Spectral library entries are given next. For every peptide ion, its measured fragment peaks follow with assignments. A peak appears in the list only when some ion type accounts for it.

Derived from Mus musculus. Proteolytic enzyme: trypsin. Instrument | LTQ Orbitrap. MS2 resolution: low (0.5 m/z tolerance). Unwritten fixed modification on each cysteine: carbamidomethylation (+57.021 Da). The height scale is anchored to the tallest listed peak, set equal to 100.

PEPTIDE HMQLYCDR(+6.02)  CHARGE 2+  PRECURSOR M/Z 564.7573
181.22=8 <y1>; 269.22=60 <b2>; 379.13=33 <b3-H2O>; 397.08=4 <b3>; 456.11=14 <y3>;
482.25=4 <a4>; 496.39=4 <y7^2>; 510.27=15 <b4>; 556.51=14 <p-NH3^2>; 619.26=37 <y4>;
620.35=5 <y4 isotope>; 673.13=13 <b5>; 732.29=61 <y5>; 733.38=18 <y5 isotope>; 842.46=11 <y6-H2O>;
860.41=100 <y6>; 861.49=38 <y6 isotope>; 948.27=23 <b7>; 991.29=44 <y7>; 992.42=15 <y7 isotope>
Confidence: confident

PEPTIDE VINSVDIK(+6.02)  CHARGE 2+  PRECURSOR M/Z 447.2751
185.34=10 <a2>; 213.27=12 <b2>; 266.22=8 <y2>; 327.19=3 <b3>; 381.45=3 <y3>;
438.49=15 <p-H2O^2>; 480.28=2 <y4>; 567.39=5 <y5>; 628.17=13 <b6>; 681.34=100 <y6>
Confidence: confident

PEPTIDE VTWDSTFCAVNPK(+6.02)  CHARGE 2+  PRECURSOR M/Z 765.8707
364.40=33 <y3>; 665.87=33 <y11^2>; 694.52=13 <y6>; 716.38=11 <y12^2>; 756.74=100 <p-H2O^2>;
841.48=12 <y7>; 942.63=11 <y8>; 969.48=9 <a8>; 1144.64=11 <y10>; 1149.39=39 <b10-H2O>;
1167.52=92 <b10>; 1168.60=15 <b10 isotope>; 1263.44=10 <b11-H2O>; 1281.54=41 <b11>; 1282.72=11 <b11 isotope>
Confidence: confident